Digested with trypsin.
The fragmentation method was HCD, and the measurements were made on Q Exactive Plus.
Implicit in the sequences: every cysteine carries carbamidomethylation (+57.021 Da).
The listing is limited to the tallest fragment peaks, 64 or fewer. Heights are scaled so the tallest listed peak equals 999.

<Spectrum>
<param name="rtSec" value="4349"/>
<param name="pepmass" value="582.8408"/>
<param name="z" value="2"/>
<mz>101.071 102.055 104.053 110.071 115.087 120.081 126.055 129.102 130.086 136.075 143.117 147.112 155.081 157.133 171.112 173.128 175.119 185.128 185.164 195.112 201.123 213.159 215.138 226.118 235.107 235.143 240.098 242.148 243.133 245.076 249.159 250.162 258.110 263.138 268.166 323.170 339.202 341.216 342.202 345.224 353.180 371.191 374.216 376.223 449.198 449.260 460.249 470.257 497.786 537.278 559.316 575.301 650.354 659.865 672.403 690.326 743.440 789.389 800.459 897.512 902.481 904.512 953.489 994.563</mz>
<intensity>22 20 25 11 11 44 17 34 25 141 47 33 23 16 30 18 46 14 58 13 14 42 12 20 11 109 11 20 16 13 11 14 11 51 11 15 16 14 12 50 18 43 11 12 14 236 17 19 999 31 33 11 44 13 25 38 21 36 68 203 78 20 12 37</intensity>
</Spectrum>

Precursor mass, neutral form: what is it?
The value is 1163.667 Da, the product of (m/z − 1.00728) and 2.

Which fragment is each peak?
175.12: y_1 +R, 345.22: y_3 +VA, 460.25: y_4 +D, 559.32: y_5 +V, 672.40: y_6 +L, 743.44: y_7 +A, 800.46: y_8 +G, 897.51: y_9 +P, 449.26: y_9++, 994.56: y_10 +P, 497.79: y_10++, 171.11: b_2 +GL, 268.17: b_3 +P, 143.12: a_2, 155.08: int. PG, 157.13: int. AL-CO, 185.13: int. AL, 185.16: int. LV-CO, 195.11: int. PP, 213.16: int. LV, 226.12: int. PGA, 242.15: int. GAL, 323.17: int. PPGA, 339.20: int. PGAL, 341.22: int. GALV

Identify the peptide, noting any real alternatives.
GLPPGALVDVAR
Confidence in the match: 0.99

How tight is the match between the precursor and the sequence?
Expected m/z 582.8404; deviation +0.7 ppm.

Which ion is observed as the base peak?
m/z 497.786 corresponds to y_10++, i.e. the last 10 residues (PPGALVDVAR), charge 2+.

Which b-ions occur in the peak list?
b2 and b3.

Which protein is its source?
GST C-terminal domain-containing protein (AXG93_1748s1060, A0A176VKD6), residues 72 to 83.